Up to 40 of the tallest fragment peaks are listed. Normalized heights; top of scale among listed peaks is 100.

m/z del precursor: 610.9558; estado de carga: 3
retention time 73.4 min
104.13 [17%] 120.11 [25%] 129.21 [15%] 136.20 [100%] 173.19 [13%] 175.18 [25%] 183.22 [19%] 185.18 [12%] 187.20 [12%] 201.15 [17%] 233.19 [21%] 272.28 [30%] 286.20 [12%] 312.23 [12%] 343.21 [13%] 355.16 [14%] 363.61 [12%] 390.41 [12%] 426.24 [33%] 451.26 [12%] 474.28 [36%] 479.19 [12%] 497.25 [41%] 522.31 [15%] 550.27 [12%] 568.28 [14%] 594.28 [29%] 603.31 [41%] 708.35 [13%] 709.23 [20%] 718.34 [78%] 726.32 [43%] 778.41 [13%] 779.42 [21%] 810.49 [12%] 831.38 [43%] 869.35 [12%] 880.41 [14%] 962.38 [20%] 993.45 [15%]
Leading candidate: EAPNGVATEMLDEGLER [confident]
Mods: none; Calculated mass: 1829.8465 Da; Bond coverage: 8 of 16; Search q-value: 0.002; Precursor neutral mass: 1829.846 Da; Residues whose order the peaks leave open: E1-A2, P3-V6, A7-E9, G14-E16
Labelled peaks:
104.13 [17%](imm. M) 120.11 [25%](none) 129.21 [15%](none) 136.20 [100%](none) 173.19 [13%](a2) 175.18 [25%](y1) 183.22 [19%](none) 185.18 [12%](none) 187.20 [12%](none) 201.15 [17%](b2) 233.19 [21%](none) 272.28 [30%](none) 286.20 [12%](y2-H2O) 312.23 [12%](none) 343.21 [13%](none) 355.16 [14%](none) 363.61 [12%](none) 390.41 [12%](none) 426.24 [33%](b9-H2O^2) 451.26 [12%](b5-H2O) 474.28 [36%](y4) 479.19 [12%](none) 497.25 [41%](none) 522.31 [15%](none) 550.27 [12%](b6-H2O) 568.28 [14%](b6) 594.28 [29%](none) 603.31 [41%](y5) 708.35 [13%](none) 709.23 [20%](none) 718.34 [78%](y6) 726.32 [43%](none) 778.41 [13%](none) 779.42 [21%](none) 810.49 [12%](none) 831.38 [43%](y7) 869.35 [12%](b9) 880.41 [14%](none) 962.38 [20%](y8) 993.45 [15%](none)

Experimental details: Taxonomy: Salmonella phage SPN3US. The sample: material: cells; medium: M9CA medium with glucose. The digestion used trypsin. Analysis was carried out on Orbitrap Fusion Lumos. Fragment m/z values are accurate only to about 0.5.